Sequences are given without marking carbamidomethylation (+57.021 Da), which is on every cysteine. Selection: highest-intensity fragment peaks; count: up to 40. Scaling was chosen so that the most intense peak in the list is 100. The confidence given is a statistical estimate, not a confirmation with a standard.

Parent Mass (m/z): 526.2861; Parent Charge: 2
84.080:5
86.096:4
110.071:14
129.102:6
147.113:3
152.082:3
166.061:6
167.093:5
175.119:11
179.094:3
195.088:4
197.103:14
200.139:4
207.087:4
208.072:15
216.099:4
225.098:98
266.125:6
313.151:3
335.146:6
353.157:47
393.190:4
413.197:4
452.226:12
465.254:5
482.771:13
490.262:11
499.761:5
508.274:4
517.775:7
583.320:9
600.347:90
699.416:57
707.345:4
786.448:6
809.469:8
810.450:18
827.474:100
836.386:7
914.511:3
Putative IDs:
1. SHQVPTNLR (prob. 0.99)
Chemical formula: C44H74N16O14
Theoretical neutral mass: 1050.5570 Da
Bond coverage: 5 of 8
From protein: Serine/threonine-protein phosphatase (TGME49_251850, S8GAA8)
Location: 470-478
Taxon: Toxoplasma gondii
Explained peaks: 86.10 (immonium L/I); 110.07 (immonium H); 175.12 (y1); 197.10 (a2); 207.09 (b2-H2O); 216.10 (internal TN); 225.10 (b2); 266.13 (internal HQ); 313.15 (internal PTN); 335.15 (b3-H2O); 353.16 (b3); 452.23 (b4); 482.77 (y8++); 517.78 (parent-NH3++); 583.32 (y5-NH3); 600.35 (y5); 699.42 (y6); 809.47 (y7-H2O); 810.45 (y7-NH3); 827.47 (y7)

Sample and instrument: Taxonomy: Toxoplasma gondii ME49. Conditions of this sample: strain: ME49; extract: in-gel tryptic digest. Proteins were subjected to digestion with trypsin. The experiment used Orbitrap Eclipse as its mass spectrometer.